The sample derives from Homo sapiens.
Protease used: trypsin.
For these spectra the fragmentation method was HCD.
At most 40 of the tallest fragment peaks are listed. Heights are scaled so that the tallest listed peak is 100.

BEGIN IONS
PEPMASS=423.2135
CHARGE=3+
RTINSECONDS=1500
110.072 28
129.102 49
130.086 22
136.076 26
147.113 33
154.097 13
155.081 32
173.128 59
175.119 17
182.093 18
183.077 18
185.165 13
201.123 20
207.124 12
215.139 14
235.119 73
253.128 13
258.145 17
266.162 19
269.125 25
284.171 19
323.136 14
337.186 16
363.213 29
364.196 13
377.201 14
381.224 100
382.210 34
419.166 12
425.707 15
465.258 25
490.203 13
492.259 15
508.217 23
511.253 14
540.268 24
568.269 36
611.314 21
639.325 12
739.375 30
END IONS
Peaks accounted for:
  147.113 y1
  284.171 y2
  381.224 y3
  611.314 y5
  739.375 y7
  129.102 y1-H2O
  130.086 y1-NH3
  266.162 y2-H2O
  363.213 y3-H2O
  364.196 y3-NH3
  492.259 y4-H2O
  425.707 y8-H2O(2+)
  182.093 b2-H2O
  183.077 b2-NH3
  269.125 b3-H2O
  382.210 b4-H2O
  511.253 b5-H2O
  568.269 b6-H2O
  173.128 internal SL-CO
  201.123 internal SL
  207.124 internal PH-CO
  235.119 internal PH
  110.072 imm. H
Top hit: QASLEGATQ(deam)PHK - 90%
Monoisotopic mass: 1266.6204 Da
Share of listed intensity explained: 70%
Cleavages seen: 5 of 11
From protein: Omega-hydroxyceramide transacylase (PNPLA1, Q8N8W4)
Precursor neutral mass: 1266.619 Da